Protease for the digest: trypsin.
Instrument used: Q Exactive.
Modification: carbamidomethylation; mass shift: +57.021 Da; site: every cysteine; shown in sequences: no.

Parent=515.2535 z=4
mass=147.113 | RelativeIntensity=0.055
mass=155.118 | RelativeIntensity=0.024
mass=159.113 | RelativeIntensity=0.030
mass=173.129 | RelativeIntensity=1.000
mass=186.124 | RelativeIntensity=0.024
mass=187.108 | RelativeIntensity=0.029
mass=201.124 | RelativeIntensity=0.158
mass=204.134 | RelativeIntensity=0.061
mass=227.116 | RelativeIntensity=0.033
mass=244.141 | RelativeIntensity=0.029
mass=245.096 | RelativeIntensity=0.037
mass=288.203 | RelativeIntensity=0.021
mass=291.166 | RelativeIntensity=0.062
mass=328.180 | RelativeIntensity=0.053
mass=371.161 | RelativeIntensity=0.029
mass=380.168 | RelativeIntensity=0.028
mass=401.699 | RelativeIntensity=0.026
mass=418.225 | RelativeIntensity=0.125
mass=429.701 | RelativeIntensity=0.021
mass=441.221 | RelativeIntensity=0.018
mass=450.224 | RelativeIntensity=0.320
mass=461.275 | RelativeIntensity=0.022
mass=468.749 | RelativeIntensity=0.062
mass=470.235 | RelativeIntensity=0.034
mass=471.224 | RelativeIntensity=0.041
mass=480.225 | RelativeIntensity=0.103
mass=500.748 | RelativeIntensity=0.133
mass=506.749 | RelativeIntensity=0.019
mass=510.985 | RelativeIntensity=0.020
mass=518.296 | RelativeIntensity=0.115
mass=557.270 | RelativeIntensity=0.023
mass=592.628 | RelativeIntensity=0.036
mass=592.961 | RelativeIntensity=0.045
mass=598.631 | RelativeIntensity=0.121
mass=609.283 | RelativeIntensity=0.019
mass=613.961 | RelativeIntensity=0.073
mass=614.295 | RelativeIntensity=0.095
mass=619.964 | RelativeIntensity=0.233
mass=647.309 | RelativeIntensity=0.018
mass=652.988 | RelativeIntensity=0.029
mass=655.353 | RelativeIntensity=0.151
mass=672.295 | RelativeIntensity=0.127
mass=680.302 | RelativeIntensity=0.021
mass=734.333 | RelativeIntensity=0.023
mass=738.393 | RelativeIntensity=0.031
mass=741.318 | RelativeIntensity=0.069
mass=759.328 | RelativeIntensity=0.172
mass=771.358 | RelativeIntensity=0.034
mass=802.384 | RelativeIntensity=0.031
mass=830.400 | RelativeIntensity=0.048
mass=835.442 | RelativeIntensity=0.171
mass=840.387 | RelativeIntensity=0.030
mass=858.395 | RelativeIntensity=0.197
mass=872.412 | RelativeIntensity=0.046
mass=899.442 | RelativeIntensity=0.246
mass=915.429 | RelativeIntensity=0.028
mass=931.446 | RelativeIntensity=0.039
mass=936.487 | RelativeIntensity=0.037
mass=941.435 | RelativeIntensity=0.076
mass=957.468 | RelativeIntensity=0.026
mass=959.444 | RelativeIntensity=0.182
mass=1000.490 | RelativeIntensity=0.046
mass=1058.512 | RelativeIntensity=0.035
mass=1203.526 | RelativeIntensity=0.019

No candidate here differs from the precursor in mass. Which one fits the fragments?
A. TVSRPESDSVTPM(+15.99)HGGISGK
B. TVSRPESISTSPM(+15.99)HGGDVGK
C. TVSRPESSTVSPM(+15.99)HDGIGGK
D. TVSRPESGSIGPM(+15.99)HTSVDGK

A fits best.

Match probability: 99%
Identified fragments: y1 (147.113); y2 (204.134); y3 (291.166); y5 (461.275); y6 (518.296); y7 (655.353); y7^2+ (328.180); y8 (802.384); y8^2+ (401.699); y9 (899.442); y9^2+ (450.224); y10 (1000.490); y10^2+ (500.748); y18^3+ (619.964); y19^3+ (652.988); b2 (201.124); b8 (872.412); b9 (959.444); b9^2+ (480.225); b10 (1058.512); y2-H2O (186.124); y2-NH3 (187.108); y8-CH4SO (738.393); y9-CH4SO (835.442); y9-CH4SO^2+ (418.225); y9-H2O^2+ (441.221); y10-CH4SO (936.487); y10-CH4SO^2+ (468.749); b9-H2O (941.435); b9-H2O^2+ (471.224); a2 (173.129); a9 (931.446); int SR (244.141); int PM(+15.99) (245.096); int SRPE (470.235); int PM(+15.99)HGGI (609.283)